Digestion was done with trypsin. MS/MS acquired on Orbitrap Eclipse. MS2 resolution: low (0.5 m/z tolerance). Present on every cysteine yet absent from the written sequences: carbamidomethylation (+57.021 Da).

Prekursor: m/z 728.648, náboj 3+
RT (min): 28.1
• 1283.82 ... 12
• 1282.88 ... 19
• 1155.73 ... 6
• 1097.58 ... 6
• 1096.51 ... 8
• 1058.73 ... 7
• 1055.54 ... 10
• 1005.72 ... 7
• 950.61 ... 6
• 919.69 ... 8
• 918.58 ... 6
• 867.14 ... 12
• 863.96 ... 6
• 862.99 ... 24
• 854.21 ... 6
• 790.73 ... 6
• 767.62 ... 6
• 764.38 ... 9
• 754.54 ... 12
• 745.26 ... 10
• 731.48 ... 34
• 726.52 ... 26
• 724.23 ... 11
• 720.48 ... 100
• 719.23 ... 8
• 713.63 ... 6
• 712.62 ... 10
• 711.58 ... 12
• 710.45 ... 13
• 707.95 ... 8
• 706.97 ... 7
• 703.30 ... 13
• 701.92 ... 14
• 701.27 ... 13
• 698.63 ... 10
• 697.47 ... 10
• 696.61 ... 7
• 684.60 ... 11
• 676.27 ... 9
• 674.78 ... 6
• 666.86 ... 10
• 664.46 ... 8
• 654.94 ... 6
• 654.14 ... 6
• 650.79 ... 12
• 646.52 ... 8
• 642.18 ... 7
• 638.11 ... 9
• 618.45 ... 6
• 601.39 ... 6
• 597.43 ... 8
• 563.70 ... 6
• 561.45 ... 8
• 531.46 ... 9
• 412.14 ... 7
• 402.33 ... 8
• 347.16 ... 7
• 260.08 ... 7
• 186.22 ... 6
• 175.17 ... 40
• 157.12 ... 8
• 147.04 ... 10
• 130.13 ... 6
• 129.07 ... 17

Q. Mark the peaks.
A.
ion	m/z
y1 +R	175.17
y7	764.38
y12^2	654.94
y16^2	862.99
y17^2 +I	919.69
b4	347.16
y10-H2O^2	531.46
b14-H2O^2	701.92
a2	147.04
y1-H2O or b2-H2O	157.12
y13^2 or a8	719.23

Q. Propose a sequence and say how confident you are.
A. SSGDIGETEKTEGEGSDGSWR (0.99)

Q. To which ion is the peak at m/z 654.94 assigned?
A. Ion: y12^2. m/z: 654.94. Corresponds to the last 12 residues (KTEGEGSDGSWR), charge 2+.